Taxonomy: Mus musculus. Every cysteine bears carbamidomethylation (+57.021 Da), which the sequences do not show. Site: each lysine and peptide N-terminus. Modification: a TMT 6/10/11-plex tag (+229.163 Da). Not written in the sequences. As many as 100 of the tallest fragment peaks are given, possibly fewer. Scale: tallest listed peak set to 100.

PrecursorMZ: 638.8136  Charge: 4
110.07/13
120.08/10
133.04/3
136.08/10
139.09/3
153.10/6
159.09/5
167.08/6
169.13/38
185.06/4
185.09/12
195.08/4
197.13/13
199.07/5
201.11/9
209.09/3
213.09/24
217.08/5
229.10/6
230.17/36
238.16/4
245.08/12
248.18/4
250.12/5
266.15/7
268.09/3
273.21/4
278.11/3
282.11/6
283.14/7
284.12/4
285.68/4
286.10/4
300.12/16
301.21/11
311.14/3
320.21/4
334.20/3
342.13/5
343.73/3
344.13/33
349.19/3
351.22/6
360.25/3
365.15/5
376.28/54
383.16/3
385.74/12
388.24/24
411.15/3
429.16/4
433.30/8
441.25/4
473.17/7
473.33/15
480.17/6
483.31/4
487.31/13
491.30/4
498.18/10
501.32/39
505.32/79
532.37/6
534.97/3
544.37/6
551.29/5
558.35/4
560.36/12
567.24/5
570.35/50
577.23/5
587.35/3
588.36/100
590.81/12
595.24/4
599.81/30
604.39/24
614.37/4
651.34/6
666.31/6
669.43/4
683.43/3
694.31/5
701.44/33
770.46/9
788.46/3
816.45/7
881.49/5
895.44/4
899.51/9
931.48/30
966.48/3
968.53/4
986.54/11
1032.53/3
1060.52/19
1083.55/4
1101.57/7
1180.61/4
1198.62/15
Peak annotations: b4 588.36, y2 505.32, y1 376.28, b4-H2O 570.35, b3 501.32, internal-PV-CO 169.13, intact tag 230.17, y4 701.44, internal-PMD 344.13, b7 931.48, y9-H3PO4++ 599.81, y3 604.39, internal-PD 213.09, b2 388.24, b8 1060.52, internal-PDS 300.12, y9-H3PO4 1198.62, a3 473.33, internal-PV 197.13, y2-H2O 487.31, internal-SP 185.09, a4 560.36, y5-H3PO4++ 385.74, internal-DE 245.08, y7-H3PO4 986.54, b1 301.21, y5-H3PO4 770.46, y6-H3PO4 899.51, internal-PM-CO 201.11, b6 816.45, y8-H3PO4 1101.57, internal-PMDE 473.17, internal-PDS-H2O 282.11, internal-PM 229.10, internal-SP-H2O 167.08, y4++ 351.22, internal-SE 217.08, internal-SE-H2O 199.07, internal-DEP 342.13, y8-H3PO4++ 551.29, a1 273.21, b3-H2O 483.31, internal-PDSE 429.16, a8 1032.53, a2 360.25, a6 788.46, y4-H2O 683.43
Proposed peptide: ASLSPMDEPVPDSES(ph)PVEK
Certainty: high, 95%
Next best: ASLSPMDEPVPDS(ph)ESPVEK, very low, 5%
The peaks do not settle the modification site.
Molecular formula: C101[13C]8H177N22[15N]2O41PS
Bond coverage: 11 of 18
Protein match: Microtubule-associated protein 1B (Map1b, P14873)
Protein positions: 1370-1388
Organism: Mus musculus
Residues the ladder does not order: P5-M6, P9-S15